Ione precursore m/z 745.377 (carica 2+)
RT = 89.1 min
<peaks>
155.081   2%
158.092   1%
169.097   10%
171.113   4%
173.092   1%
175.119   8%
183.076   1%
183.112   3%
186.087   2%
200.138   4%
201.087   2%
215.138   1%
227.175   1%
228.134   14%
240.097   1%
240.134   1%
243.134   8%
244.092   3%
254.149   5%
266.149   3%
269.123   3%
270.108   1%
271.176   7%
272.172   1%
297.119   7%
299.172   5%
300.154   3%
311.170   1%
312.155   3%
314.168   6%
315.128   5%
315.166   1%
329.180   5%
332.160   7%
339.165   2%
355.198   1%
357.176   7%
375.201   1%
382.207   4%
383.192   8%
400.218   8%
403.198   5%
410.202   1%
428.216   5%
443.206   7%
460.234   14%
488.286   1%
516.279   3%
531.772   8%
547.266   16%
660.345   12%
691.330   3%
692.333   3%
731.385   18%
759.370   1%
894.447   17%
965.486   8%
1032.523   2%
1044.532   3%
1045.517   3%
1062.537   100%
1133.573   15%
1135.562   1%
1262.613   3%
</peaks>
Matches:
1) GGLEAPAYALSPGMR (0.99)
Mods: none; Theoretical neutral mass: 1488.7395 Da; Matched intensity: 82%; Cleavages seen: 10 of 14; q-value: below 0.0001; Species: Ruegeria pomeroyi; Observed mass: 1488.739 Da
Annotation:
<peaks>
155.081   2% "PG internal"
158.092   1% "y1-NH3"
169.097   10% "AP internal"
171.113   4% "GL internal"
173.092   1% "EA-CO internal"
175.119   8% "y1"
183.076   1% "EA-H2O internal"
183.112   3% "?"
186.087   2% "?"
200.138   4% "a3"
201.087   2% "EA internal"
215.138   1% "LE-CO internal"
227.175   1% "?"
228.134   14% "b3"
240.097   1% "?"
240.134   1% "APA internal"
243.134   8% "LE internal"
244.092   3% "?"
254.149   5% "?"
266.149   3% "?"
269.123   3% "?"
270.108   1% "?"
271.176   7% "?"
272.172   1% "?"
297.119   7% "?"
299.172   5% "?"
300.154   3% "GLE internal"
311.170   1% "?"
312.155   3% "?"
314.168   6% "LEA internal"
315.128   5% "?"
315.166   1% "?"
329.180   5% "a4"
332.160   7% "PAY internal"
339.165   2% "b4-H2O"
355.198   1% "LSPG internal"
357.176   7% "b4"
375.201   1% "?"
382.207   4% "?"
383.192   8% "?"
400.218   8% "a5"
403.198   5% "APAY internal"
410.202   1% "b5-H2O"
428.216   5% "b5"
443.206   7% "y4-NH3"
460.234   14% "y4"
488.286   1% "?"
516.279   3% "PAYAL internal"
531.772   8% "y10²⁺"
547.266   16% "y5"
660.345   12% "y6"
691.330   3% "?"
692.333   3% "?"
731.385   18% "y7"
759.370   1% "b8"
894.447   17% "y8"
965.486   8% "y9"
1032.523   2% "?"
1044.532   3% "y10-H2O"
1045.517   3% "y10-NH3"
1062.537   100% "y10"
1133.573   15% "y11"
1135.562   1% "?"
1262.613   3% "y12"
</peaks>

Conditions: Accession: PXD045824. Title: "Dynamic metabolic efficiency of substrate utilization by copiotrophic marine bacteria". Species in the dataset: Alteromonas macleodii and Ruegeria pomeroyi DSS-3. Sample conditions: strain: DSS-3; material: cells; medium: acetate. enzyme=trypsin. Instrument used: Orbitrap Fusion.